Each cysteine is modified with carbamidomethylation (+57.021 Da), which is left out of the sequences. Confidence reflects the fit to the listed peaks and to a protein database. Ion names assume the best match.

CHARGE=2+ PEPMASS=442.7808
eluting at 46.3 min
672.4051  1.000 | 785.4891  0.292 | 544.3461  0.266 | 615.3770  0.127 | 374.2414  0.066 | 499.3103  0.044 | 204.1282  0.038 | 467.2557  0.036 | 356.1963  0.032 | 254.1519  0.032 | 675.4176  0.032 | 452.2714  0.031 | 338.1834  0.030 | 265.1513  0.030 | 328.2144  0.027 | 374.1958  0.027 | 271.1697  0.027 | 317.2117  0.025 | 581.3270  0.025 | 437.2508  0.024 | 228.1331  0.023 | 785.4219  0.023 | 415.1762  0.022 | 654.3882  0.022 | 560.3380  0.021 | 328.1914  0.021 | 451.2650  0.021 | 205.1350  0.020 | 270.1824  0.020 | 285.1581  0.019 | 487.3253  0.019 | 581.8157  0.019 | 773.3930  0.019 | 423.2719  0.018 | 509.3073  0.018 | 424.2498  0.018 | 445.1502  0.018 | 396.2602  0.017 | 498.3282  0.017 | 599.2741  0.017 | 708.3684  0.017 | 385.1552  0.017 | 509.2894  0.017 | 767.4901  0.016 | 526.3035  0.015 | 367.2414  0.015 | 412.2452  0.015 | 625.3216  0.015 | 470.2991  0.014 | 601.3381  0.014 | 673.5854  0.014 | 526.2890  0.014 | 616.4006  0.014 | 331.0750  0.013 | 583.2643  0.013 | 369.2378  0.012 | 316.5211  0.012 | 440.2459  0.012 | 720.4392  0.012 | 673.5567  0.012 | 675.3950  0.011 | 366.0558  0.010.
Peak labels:
y4 374.2414
y5 487.3253
y6 544.3461
y8 672.4051
y9 785.4891
b3 270.1824
y5-NH3 470.2991
y8-NH3^2+ 328.1914
b9-H2O 720.4392
internal GLG 228.1331
Rank 1: VIGAGLGLGK
How sure: secure, 99%
Other possibilities: nothing close
Modified residues: none; Chemical formula: C40H73N11O11; Calculated monoisotopic mass: 883.5491 Da; Precursor mass error: -2.3 ppm; Share of listed intensity explained: 60%; From protein: ATP synthase subunit c (atpE, A0A1B2TZ51); Position in protein: 14-23; Residues whose order the peaks leave open: G7-K10

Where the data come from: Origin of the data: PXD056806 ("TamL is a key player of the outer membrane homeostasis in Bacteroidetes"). Species sampled: Flavobacterium johnsoniae. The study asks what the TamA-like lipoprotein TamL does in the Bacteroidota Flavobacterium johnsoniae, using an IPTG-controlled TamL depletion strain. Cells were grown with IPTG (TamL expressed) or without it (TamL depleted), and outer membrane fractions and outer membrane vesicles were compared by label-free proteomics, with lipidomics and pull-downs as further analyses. Sample details: medium: CYE medium. Enzyme: trypsin. Data were collected on timsTOF Pro.